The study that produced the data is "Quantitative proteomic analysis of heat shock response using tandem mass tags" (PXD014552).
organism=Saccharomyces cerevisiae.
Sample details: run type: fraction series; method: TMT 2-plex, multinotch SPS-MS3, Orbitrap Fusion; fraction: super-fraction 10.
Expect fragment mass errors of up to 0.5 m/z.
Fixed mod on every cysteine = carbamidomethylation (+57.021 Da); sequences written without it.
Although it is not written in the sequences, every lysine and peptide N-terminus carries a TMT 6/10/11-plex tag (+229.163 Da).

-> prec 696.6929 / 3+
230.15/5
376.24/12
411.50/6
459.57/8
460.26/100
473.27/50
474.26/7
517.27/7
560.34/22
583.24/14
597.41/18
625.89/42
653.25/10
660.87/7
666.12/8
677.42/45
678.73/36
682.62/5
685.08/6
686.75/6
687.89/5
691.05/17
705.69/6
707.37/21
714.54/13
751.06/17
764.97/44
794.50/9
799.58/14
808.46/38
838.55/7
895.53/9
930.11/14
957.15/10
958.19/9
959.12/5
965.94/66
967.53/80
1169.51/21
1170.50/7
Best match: GKCDNCGMFSPK
Reliability: 0.99
PTMs: only the fixed ones
Molecular formula: C80[13C]12H149N20[15N]3O25S3
Precursor mass error: -0.1 ppm
Bond coverage: 8 of 11
From protein: DNA-directed RNA polymerase I subunit RPA190 (RPA190, P10964)
Species: Saccharomyces cerevisiae
Neutral mass: 2087.057 Da
Stretches of unproven order: G1-D4
Peak annotations: 376.24 is y1, 473.27 is y2, 560.34 is y3, 707.37 is y4, 838.55 is y5, 895.53 is y6, 1169.51 is y8, 460.26 is b4(2+), 517.27 is b5(2+), 597.41 is b6(2+), 625.89 is b7(2+), 764.97 is b9(2+), 808.46 is b10(2+), 799.58 is b10-18(2+), 474.26 is y2+i, 1170.50 is y8+i